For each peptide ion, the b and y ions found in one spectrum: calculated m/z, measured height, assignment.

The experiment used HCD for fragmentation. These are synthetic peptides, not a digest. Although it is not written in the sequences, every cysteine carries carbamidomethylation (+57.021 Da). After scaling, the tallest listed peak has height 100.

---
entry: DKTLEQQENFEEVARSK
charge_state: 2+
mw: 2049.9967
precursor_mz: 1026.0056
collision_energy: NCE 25
mass: [1464.708, 1336.649, 1208.591, 1079.548, 972.463, 968.492, 965.505, 909.437, 904.445, 853.921, 843.421, 818.437, 797.379, 715.362, 689.394, 587.304, 560.352, 461.283, 458.261, 390.246, 244.129]
ab: [10, 16, 16, 22, 18, 100, 12, 25, 61, 23, 9, 15, 7, 10, 12, 21, 16, 18, 9, 7, 5]
label: ["y12", "y11", "y10", "y9", "b8", "y16²⁺", "y8", "b15²⁺", "y15²⁺", "y14²⁺", "b7", "y7", "y13²⁺", "b6", "y6", "b5", "y5", "y4", "b4", "y3", "b2"]

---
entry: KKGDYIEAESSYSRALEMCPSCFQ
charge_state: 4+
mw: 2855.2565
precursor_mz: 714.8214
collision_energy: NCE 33
mass: [1110.009, 1034.515, 1029.994, 964.473, 905.473, 899.952, 843.410, 834.436, 705.393, 643.318, 638.260, 592.309, 517.761, 454.175, 453.240, 429.246, 417.721, 294.145, 257.197, 147.076, 129.102]
ab: [16, 3, 15, 22, 6, 7, 4, 6, 7, 9, 10, 5, 4, 2, 2, 5, 2, 25, 3, 100, 43]
label: ["b19²⁺", "b9", "b18²⁺", "b17²⁺", "b8", "b16²⁺", "b15²⁺", "b7", "b6", "b17³⁺", "y5", "b5", "b9²⁺", "y3", "b8²⁺", "b4", "b7²⁺", "y2", "b2", "y1", "b2²⁺"]

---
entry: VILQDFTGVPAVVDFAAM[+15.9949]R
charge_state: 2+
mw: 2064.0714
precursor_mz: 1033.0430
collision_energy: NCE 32
mass: [1739.842, 1611.784, 1496.757, 1349.688, 1248.641, 1191.619, 1092.551, 995.498, 973.535, 924.461, 874.467, 825.392, 817.445, 806.395, 726.324, 716.398, 611.297, 569.329, 546.779, 464.229, 454.302, 393.191, 326.244, 322.154, 213.160, 175.119]
ab: [1, 7, 6, 14, 21, 6, 100, 2, 3, 3, 5, 7, 2, 1, 8, 2, 13, 4, 2, 3, 3, 3, 7, 1, 24, 4]
label: ["y16", "y15", "y14", "y13", "y12", "y11", "y10", "y9", "b9", "y8", "b8", "y7", "b7", "y15²⁺", "y6", "b6", "y5", "b5", "y10²⁺", "y4", "b4", "y3", "b3", "y2", "b2", "y1"]

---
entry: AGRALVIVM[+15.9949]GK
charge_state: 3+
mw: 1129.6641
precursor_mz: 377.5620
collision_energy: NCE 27
mass: [681.441, 662.391, 568.357, 563.322, 530.321, 469.288, 450.238, 356.204, 351.170, 331.699, 285.167, 284.682, 282.165, 235.148, 225.623, 204.134, 147.113]
ab: [11, 8, 100, 62, 5, 85, 89, 9, 42, 1, 5, 3, 11, 5, 4, 17, 8]
label: ["b7", "y6", "b6", "y5", "y10²⁺", "b5", "y4", "b4", "y3", "y6²⁺", "b3", "b6²⁺", "y5²⁺", "b5²⁺", "y4²⁺", "y2", "y1"]

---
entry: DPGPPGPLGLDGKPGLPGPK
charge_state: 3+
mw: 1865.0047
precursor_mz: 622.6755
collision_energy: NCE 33
mass: [1499.858, 1135.647, 965.541, 901.478, 850.515, 827.470, 811.930, 798.959, 788.394, 750.433, 731.372, 701.906, 673.396, 665.398, 568.345, 521.235, 425.761, 398.240, 367.161, 333.203, 270.108, 244.166, 213.087, 147.113]
ab: [6, 8, 12, 5, 11, 24, 5, 46, 5, 98, 6, 23, 21, 100, 18, 5, 7, 54, 15, 26, 20, 14, 29, 40]
label: ["y16", "y12", "y10", "b10", "y9", "y18²⁺", "b18²⁺", "y17²⁺", "b9", "y16²⁺", "b8", "y15²⁺", "y14²⁺", "y7", "y6", "b6", "y9²⁺", "y4", "b4", "y7²⁺", "b3", "y2", "b2", "y1"]

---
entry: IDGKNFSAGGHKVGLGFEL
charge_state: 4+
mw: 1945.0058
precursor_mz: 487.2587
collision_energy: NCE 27
mass: [843.442, 769.907, 766.896, 734.408, 709.875, 684.855, 675.346, 656.344, 636.341, 611.648, 605.644, 592.825, 573.306, 562.630, 554.298, 542.762, 528.278, 513.607, 414.235, 381.693, 286.140, 261.145, 229.118, 132.102]
ab: [16, 18, 7, 3, 3, 8, 5, 9, 8, 56, 55, 7, 17, 20, 7, 2, 4, 4, 3, 2, 2, 7, 20, 100]
label: ["b17²⁺", "b16²⁺", "y15²⁺", "y7", "y14²⁺", "b14²⁺", "b6", "b13²⁺", "y13²⁺", "y18³⁺", "b18³⁺", "y12²⁺", "y17³⁺", "b17³⁺", "y16³⁺", "b11²⁺", "b5", "b16³⁺", "b4", "b7²⁺", "b3", "y2", "b2", "y1"]

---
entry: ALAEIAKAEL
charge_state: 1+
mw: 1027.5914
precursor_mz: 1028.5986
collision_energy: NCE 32
mass: [897.504, 844.477, 773.440, 768.461, 697.424, 644.398, 569.329, 531.314, 498.292, 460.277, 385.208, 332.182, 256.166, 185.128]
ab: [26, 2, 2, 53, 11, 6, 23, 25, 36, 41, 100, 1, 25, 15]
label: ["b9", "y8", "y7", "b8", "b7", "y6", "b6", "y5", "b5", "y4", "b4", "y3", "b3", "b2"]

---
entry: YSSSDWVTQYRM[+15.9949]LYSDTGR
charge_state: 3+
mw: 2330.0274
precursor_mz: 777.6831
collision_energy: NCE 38
mass: [1084.489, 1040.973, 997.457, 958.430, 953.941, 896.428, 811.394, 803.388, 753.854, 703.330, 698.310, 639.301, 557.769, 540.194, 535.247, 448.215, 333.188, 251.103, 232.140, 175.119]
ab: [4, 3, 3, 1, 1, 9, 9, 10, 13, 1, 10, 3, 1, 1, 9, 4, 100, 19, 5, 26]
label: ["y18²⁺", "y17²⁺", "y16²⁺", "y8", "y15²⁺", "y14²⁺", "y7", "y13²⁺", "y12²⁺", "y11²⁺", "y6", "y10²⁺", "y9²⁺", "b5", "y5", "y4", "y3", "b2", "y2", "y1"]

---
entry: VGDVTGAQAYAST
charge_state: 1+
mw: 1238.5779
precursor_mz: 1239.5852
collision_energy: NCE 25
mass: [1140.517, 1120.527, 1083.495, 1033.495, 968.468, 962.458, 869.400, 799.394, 768.352, 728.357, 711.331, 640.294, 600.299, 529.262, 512.235, 472.240, 441.198, 371.193, 278.135, 272.124, 207.098]
ab: [1, 41, 2, 95, 3, 91, 19, 100, 13, 58, 14, 32, 20, 3, 2, 4, 3, 2, 1, 2, 1]
label: ["y12", "b12", "y11", "b11", "y10", "b10", "y9", "b9", "y8", "b8", "y7", "y6", "b7", "b6", "y5", "b5", "y4", "b4", "y3", "b3", "y2"]

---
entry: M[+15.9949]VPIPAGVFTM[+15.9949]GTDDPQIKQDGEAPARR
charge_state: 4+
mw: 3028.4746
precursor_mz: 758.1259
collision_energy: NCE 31
mass: [1287.124, 1203.079, 1125.034, 1051.500, 1029.544, 1000.976, 928.464, 927.459, 858.419, 848.424, 802.389, 790.911, 781.428, 756.411, 750.359, 733.397, 701.336, 682.359, 620.841, 570.347, 564.299, 489.267, 457.248, 378.709, 344.164, 285.677, 247.111, 175.119]
ab: [11, 4, 13, 11, 4, 9, 19, 27, 49, 8, 2, 13, 3, 17, 7, 100, 8, 4, 3, 3, 3, 13, 4, 15, 4, 7, 24, 14]
label: ["y24²⁺", "y22²⁺", "y20²⁺", "y19²⁺", "b10", "y18²⁺", "y26³⁺", "y17²⁺", "y24³⁺", "y15²⁺", "y22³⁺", "y14²⁺", "b8", "y7", "y20³⁺", "y13²⁺", "y19³⁺", "b7", "y11²⁺", "y5", "y10²⁺", "y13³⁺", "b4", "y7²⁺", "b3", "y5²⁺", "b2", "y1"]

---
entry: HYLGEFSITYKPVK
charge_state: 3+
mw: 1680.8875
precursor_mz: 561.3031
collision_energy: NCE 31
mass: [935.556, 848.524, 834.378, 768.398, 747.346, 735.440, 691.390, 634.392, 600.278, 541.816, 524.759, 471.329, 471.235, 468.282, 424.766, 417.693, 414.214, 368.224, 343.234, 301.130, 246.181, 147.113]
ab: [12, 16, 49, 20, 39, 100, 19, 35, 79, 9, 10, 19, 16, 7, 13, 17, 10, 21, 81, 42, 9, 82]
label: ["y8", "y7", "b7", "b13²⁺", "b6", "y6", "y12²⁺", "y5", "b5", "y9²⁺", "b9²⁺", "y4", "b4", "y8²⁺", "y7²⁺", "b7²⁺", "b3", "y6²⁺", "y3", "b2", "y2", "y1"]

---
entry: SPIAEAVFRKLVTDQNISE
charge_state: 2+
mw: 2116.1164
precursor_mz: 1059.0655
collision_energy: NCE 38
mass: [1819.955, 1748.918, 1655.911, 1619.875, 1548.838, 1527.853, 1449.770, 1311.778, 1302.701, 1212.710, 1099.626, 971.531, 885.481, 815.430, 764.430, 706.917, 668.361, 656.393, 606.859, 569.293, 498.256, 369.213, 298.176, 235.092, 185.092, 148.060]
ab: [8, 5, 4, 8, 6, 22, 8, 18, 7, 22, 26, 17, 16, 5, 12, 3, 15, 4, 5, 32, 40, 56, 68, 19, 100, 14]
label: ["y16", "y15", "b15", "y14", "y13", "b14", "y12", "b12", "y11", "b11", "b10", "b9", "b16²⁺", "b8", "b14²⁺", "b13²⁺", "b7", "b12²⁺", "b11²⁺", "b6", "b5", "b4", "b3", "y2", "b2", "y1"]

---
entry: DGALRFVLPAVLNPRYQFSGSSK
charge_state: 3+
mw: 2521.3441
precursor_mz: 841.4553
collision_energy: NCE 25
mass: [1156.575, 1145.111, 1101.595, 1040.589, 1029.568, 1005.544, 956.034, 882.476, 872.499, 825.934, 810.473, 612.299, 578.791, 570.332, 513.278, 485.279, 465.230, 378.198, 321.177, 244.093, 234.145, 147.113]
ab: [48, 54, 42, 33, 36, 40, 45, 29, 80, 84, 31, 32, 27, 48, 25, 22, 43, 36, 28, 20, 69, 100]
label: ["y10", "b21²⁺", "b20²⁺", "b10", "b18²⁺", "y18²⁺", "b17²⁺", "y16²⁺", "b8", "y15²⁺", "b15²⁺", "y6", "y10²⁺", "b11²⁺", "b5", "b9²⁺", "y5", "y4", "y3", "b3", "y2", "y1"]